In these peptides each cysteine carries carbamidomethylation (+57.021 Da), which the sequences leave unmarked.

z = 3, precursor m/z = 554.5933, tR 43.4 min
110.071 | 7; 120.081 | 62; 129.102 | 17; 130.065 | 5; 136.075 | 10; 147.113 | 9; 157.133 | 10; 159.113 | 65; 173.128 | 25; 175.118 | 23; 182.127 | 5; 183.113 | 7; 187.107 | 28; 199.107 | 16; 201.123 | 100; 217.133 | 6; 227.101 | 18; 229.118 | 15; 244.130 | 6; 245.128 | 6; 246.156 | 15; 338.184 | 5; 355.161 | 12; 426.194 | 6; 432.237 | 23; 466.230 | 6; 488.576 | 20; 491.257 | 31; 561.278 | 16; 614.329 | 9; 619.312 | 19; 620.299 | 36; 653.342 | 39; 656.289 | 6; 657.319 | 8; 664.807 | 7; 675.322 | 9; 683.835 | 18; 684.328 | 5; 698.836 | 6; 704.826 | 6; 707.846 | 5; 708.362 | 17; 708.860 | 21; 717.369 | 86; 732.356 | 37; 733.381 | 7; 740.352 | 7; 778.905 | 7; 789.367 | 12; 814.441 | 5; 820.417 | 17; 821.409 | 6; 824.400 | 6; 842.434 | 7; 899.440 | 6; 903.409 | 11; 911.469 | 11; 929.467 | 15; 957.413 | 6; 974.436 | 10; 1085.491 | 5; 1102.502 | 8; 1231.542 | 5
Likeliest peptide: SVFPEQANNNEWAR 99%
Mods: none
Chemical formula: C72H104N22O24
Theoretical neutral mass: 1660.7594 Da
Mass error: -0.8 ppm
Explained intensity: 31%
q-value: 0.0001
Measured neutral mass: 1660.758 Da
Stretches of unproven order: S1-V2
Peak labels:
110.071 | 7 <?>; 120.081 | 62 <imm F>; 129.102 | 17 <?>; 130.065 | 5 <?>; 136.075 | 10 <?>; 147.113 | 9 <?>; 157.133 | 10 <?>; 159.113 | 65 <a2>; 173.128 | 25 <?>; 175.118 | 23 <y1>; 182.127 | 5 <?>; 183.113 | 7 <?>; 187.107 | 28 <b2>; 199.107 | 16 <?>; 201.123 | 100 <?>; 217.133 | 6 <?>; 227.101 | 18 <?>; 229.118 | 15 <?>; 244.130 | 6 <?>; 245.128 | 6 <?>; 246.156 | 15 <y2>; 338.184 | 5 <?>; 355.161 | 12 <internal PEQ>; 426.194 | 6 <?>; 432.237 | 23 <y3>; 466.230 | 6 <?>; 488.576 | 20 <?>; 491.257 | 31 <?>; 561.278 | 16 <y4>; 614.329 | 9 <?>; 619.312 | 19 <?>; 620.299 | 36 <?>; 653.342 | 39 <?>; 656.289 | 6 <y11-NH3++>; 657.319 | 8 <y5-H2O>; 664.807 | 7 <y11++>; 675.322 | 9 <y5>; 683.835 | 18 <?>; 684.328 | 5 <?>; 698.836 | 6 <?>; 704.826 | 6 <?>; 707.846 | 5 <?>; 708.362 | 17 <?>; 708.860 | 21 <?>; 717.369 | 86 <?>; 732.356 | 37 <?>; 733.381 | 7 <?>; 740.352 | 7 <?>; 778.905 | 7 <?>; 789.367 | 12 <y6>; 814.441 | 5 <?>; 820.417 | 17 <?>; 821.409 | 6 <?>; 824.400 | 6 <?>; 842.434 | 7 <?>; 899.440 | 6 <?>; 903.409 | 11 <y7>; 911.469 | 11 <?>; 929.467 | 15 <?>; 957.413 | 6 <y8-NH3>; 974.436 | 10 <y8>; 1085.491 | 5 <y9-NH3>; 1102.502 | 8 <y9>; 1231.542 | 5 <y10>

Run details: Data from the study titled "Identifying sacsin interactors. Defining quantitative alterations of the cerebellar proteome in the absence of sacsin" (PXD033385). Organisms in this study: Homo sapiens and Mus musculus. Recorded for this sample: strain: C57BL/6; material: cerebellum; genotype: wild type; extract: whole tissue lysate (8 M urea); method: Orbitrap Exploris 480. The proteins were cleaved with trypsin. Frag. method: HCD.